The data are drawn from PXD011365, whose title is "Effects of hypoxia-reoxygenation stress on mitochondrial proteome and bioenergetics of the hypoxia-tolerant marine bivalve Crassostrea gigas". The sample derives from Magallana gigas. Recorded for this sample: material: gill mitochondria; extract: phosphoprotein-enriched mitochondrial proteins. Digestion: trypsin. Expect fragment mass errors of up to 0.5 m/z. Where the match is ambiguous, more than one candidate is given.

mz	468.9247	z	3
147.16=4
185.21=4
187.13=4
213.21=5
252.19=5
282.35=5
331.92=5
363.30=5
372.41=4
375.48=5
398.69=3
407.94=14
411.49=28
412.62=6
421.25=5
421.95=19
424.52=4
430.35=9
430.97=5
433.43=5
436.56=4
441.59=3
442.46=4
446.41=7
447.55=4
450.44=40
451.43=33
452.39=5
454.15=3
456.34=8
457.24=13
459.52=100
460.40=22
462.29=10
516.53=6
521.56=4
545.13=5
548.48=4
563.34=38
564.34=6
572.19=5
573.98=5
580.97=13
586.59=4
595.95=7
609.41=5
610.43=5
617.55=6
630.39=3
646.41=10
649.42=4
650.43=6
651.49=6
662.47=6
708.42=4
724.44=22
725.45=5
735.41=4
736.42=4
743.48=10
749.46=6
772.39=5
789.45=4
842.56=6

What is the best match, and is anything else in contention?
ITKDGDLVVTSEK
Confidence in the match: confident, 99%

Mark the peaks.
y1 (147.16), y5 (563.34), y6 (662.47), y6(2+) (331.92), y11(2+) (595.95), y12(2+) (646.41), b6 (630.39), b7 (743.48), b8 (842.56), b8(2+) (421.95), b9-18(2+) (462.29), a4 (430.35), y5 iso1 (564.34)

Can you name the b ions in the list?
b6, b7 and b8.